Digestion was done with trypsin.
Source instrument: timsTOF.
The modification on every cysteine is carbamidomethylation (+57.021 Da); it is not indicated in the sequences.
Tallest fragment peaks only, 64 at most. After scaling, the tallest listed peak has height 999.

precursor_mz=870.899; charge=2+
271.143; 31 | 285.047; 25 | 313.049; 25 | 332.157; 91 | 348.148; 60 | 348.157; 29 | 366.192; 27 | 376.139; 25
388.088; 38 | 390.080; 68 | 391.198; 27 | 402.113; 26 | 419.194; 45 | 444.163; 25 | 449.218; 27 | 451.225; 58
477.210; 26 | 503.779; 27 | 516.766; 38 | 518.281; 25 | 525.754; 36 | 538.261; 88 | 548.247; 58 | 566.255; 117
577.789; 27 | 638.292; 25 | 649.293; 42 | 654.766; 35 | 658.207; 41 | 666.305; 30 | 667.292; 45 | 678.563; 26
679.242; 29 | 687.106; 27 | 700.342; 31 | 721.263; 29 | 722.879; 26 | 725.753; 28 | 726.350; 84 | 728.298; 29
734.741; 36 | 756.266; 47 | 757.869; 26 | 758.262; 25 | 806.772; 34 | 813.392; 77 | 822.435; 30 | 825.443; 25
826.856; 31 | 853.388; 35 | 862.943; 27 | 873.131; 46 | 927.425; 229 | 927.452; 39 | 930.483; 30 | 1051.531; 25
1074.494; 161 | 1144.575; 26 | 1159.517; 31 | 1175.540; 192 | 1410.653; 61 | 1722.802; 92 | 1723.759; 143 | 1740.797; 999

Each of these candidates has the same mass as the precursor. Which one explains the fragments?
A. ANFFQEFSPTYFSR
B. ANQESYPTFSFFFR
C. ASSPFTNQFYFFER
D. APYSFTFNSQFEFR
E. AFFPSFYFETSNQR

Option D.

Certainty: near certain, 99%
Marked peaks: y3 +EFR = 451.225; y5 +QF = 726.350; y6 +S = 813.392; y7 +N = 927.425; y8 +F = 1074.494; y9 +T = 1175.540; b3 +APY = 332.157; b4 +S = 419.194; b5 +F = 566.255; y13-NH3 2+ = 826.856; b5-H2O = 548.247; b6-H2O = 649.293; a5 = 538.261; p = 1740.797